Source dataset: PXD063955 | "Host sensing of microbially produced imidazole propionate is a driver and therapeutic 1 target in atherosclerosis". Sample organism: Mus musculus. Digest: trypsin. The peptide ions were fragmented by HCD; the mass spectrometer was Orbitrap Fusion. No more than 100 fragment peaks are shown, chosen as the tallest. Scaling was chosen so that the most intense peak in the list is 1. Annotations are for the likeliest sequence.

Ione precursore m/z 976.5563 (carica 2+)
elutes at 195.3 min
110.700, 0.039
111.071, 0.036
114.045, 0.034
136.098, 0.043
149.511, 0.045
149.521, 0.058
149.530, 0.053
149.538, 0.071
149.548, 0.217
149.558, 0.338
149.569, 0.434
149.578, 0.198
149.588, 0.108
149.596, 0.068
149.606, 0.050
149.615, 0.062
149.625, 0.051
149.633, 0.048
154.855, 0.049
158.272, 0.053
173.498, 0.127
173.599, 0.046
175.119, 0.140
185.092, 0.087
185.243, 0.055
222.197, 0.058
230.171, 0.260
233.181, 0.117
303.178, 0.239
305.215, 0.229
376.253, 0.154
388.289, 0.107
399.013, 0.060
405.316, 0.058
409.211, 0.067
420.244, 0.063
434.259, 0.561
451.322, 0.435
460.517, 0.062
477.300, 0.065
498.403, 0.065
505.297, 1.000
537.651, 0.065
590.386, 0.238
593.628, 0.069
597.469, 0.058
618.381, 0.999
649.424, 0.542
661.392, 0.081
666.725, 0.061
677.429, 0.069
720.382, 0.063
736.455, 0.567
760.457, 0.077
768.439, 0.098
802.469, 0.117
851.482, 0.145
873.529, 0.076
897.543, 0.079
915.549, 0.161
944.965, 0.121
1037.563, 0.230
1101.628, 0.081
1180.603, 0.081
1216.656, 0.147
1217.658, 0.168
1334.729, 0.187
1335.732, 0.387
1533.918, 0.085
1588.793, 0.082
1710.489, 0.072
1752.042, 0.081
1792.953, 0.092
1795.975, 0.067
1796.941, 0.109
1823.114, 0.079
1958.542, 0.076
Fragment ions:
451.32: y1
649.42: y3
736.46: y4
851.48: y5
1037.56: y6
1334.73: y9
434.26: b1
505.30: b2
618.38: b3
802.47: b5
915.55: b6
1101.63: b7
1216.66: b8
897.54: b6-H2O
477.30: a2
590.39: a3
185.09: PS internal
305.22: tag ion
1217.66: b8 13C
Rank 1: [TMTpro]-EALPSIWDSPTK[TMTpro] - confident, 99%
Elemental formula: C77[13C]14H144N16[15N]4O26
Calculated monoisotopic mass: 1951.0912 Da
Backbone bonds with an ion: 9 of 11
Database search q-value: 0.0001
Organism: Mus musculus
Observed mass: 1951.098 Da
Order not shown by the fragments: P4-S5, P10-T11